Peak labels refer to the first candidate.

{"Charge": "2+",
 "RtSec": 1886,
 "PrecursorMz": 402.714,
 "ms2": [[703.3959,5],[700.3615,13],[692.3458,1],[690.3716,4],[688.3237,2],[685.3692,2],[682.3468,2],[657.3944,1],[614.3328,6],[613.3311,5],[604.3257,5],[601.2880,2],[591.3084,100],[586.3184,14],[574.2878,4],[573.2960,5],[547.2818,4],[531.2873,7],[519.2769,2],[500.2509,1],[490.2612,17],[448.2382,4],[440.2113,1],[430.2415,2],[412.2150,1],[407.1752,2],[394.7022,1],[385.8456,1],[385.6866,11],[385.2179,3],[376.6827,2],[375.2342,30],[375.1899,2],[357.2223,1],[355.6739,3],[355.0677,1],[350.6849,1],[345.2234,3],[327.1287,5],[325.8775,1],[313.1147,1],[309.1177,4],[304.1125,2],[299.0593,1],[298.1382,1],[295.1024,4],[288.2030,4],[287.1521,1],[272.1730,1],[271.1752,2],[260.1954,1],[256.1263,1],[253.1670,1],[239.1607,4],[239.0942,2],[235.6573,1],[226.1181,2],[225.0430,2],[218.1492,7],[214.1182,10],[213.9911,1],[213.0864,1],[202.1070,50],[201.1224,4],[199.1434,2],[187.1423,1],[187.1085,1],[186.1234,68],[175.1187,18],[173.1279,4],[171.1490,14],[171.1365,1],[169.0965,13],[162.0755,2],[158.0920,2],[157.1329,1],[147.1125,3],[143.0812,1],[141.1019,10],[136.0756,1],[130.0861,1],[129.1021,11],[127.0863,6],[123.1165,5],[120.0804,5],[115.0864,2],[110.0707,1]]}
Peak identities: y1 at 175.1187, y2 at 288.2030, y3 at 375.2342, y4 at 490.2612, y5 at 591.3084, y6 at 690.3716, b2 at 214.1182, y1-17 at 158.0920, y2-17 at 271.1752, y3-18 at 357.2223, y5-18 at 573.2960, y5-17 at 574.2878, y5-18^2 at 287.1521, b3-17 at 298.1382, a2 at 186.1234, internal VT-28 at 173.1279, internal VT at 201.1224, internal TDS at 304.1125
Best match: NVTDSLR (confidence 0.99)
Molecular formula: C32H57N11O13
Monoisotopic mass: 803.4137 Da
Share of listed intensity explained: 49%
Bonds covered: 6 of 6
Organism: Homo sapiens
Observed mass: 803.413 Da
Probably co-isolated: IRDIDAATEAK (3+), giving y1 at 147.1125, y2 at 218.1492, b3 at 385.2179, y4 at 448.2382, y5 at 519.2769, b5 at 613.3311

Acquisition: The sample was sourced from Homo sapiens. The proteins were cleaved with trypsin. For these spectra the fragmentation method was HCD.